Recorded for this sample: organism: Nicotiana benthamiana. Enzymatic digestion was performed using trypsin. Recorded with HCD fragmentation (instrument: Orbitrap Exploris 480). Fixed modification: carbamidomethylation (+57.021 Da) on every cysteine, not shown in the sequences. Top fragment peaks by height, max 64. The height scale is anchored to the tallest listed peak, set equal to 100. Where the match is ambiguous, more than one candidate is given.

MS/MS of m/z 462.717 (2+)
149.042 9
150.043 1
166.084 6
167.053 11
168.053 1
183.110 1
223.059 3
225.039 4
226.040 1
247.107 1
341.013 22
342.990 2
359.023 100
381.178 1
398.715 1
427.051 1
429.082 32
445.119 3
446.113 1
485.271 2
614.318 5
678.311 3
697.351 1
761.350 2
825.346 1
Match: VM[Oxidation]EM[Oxidation]LNR
How sure: 90%
Alternative assignments: nothing close
Intensity explained: 2%
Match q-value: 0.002
Observed mass: 923.419 Da
Order not fixed by the main ion series: E3-R7
Peak identities: 247.11 (b2), 678.31 (y5), 825.35 (y6)